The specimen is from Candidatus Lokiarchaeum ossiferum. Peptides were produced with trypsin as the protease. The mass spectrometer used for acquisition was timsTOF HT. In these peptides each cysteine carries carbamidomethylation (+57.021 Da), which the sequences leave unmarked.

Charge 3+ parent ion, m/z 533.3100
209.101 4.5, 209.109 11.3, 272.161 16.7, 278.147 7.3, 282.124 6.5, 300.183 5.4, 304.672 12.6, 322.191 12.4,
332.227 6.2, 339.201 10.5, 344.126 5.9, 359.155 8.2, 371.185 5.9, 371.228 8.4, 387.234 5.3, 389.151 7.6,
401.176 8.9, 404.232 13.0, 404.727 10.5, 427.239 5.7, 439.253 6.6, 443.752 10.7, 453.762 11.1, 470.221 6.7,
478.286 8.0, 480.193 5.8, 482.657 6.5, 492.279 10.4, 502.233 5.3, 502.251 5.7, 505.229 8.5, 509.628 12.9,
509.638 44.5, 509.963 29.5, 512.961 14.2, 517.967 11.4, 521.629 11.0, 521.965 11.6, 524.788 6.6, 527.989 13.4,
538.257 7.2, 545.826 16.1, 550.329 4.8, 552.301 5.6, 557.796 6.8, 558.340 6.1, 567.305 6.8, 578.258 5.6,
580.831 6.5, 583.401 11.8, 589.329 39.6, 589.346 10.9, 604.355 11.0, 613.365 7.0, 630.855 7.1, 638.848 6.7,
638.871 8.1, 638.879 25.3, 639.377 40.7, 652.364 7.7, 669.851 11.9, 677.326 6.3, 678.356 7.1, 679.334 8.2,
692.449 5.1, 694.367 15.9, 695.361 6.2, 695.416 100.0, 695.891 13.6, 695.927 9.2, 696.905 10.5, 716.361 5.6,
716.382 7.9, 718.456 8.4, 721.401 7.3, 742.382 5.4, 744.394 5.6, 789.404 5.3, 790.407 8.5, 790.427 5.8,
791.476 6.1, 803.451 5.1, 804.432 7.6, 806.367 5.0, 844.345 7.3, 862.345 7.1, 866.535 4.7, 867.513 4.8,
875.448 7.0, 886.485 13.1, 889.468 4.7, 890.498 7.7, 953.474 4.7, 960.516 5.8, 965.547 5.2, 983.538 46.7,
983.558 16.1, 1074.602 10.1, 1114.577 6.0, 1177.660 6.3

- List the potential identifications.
  AHLVSLAVLSEFRR (prob. 99%)

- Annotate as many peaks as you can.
  y12++ at 695.42; y4-H2O at 589.33; internal SLA at 272.16; y9++ at 545.83; y5 at 694.37; y6++ at 404.23; b3 at 322.19; y7++ at 453.76; y10++ at 589.35; internal VSLA at 371.23; y11++ at 638.87; y3 at 478.29; y10-NH3++ at 580.83; y5-NH3 at 677.33; y10 at 1177.66; b8 at 791.48; y6-NH3 at 790.43; y8-NH3 at 960.52; b8-H2O++ at 387.23; b2 at 209.10

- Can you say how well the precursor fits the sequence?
  Using the theoretical m/z of 533.3106, one obtains an error of -1.1 ppm.

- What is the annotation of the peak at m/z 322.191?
  The ion b3 accounts for m/z 322.191: the first 3 residues (AHL), charge 1+.